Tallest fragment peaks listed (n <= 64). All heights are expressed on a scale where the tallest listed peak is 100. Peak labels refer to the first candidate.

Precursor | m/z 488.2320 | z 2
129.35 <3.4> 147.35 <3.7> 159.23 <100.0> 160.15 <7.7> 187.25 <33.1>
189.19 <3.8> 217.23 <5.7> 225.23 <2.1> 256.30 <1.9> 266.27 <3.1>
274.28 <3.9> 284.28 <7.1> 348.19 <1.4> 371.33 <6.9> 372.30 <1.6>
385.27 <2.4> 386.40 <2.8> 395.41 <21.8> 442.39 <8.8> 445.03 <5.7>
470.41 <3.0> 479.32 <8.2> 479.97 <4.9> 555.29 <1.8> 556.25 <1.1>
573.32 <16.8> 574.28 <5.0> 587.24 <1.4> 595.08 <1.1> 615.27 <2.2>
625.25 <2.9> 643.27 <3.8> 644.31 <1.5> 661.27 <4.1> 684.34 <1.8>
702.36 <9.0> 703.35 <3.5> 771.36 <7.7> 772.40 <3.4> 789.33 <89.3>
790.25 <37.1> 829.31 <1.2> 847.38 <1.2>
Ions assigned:
mz,ion
147.35,y1 +K
284.28,y2 +H
371.33,y3 +S
442.39,y4 +A
573.32,y5 +M
702.36,y6 +E
789.33,y7 +S
395.41,y7(2+)
445.03,y8(2+) +V
187.25,b2 +SV
274.28,b3 +S
266.27,y2-18
385.27,b4-18
159.23,a2
479.32,precursor-18(2+)
372.30,y3 isotope
574.28,y5 isotope
703.35,y6 isotope
790.25,y7 isotope
Peptide: SVSEMASHK 99%
Calculated monoisotopic mass: 974.4491 Da

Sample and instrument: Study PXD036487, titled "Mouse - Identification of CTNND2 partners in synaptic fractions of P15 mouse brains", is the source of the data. Organism(s): Mus musculus. Conditions of this sample: strain: Swiss; material: brain synaptic membrane fraction; time: postnatal day 15. The enzyme used for digestion was trypsin. Spectra from Orbitrap Fusion, fragmentation method HCD. Fragments were measured at unit resolution, so match them within 0.5 m/z.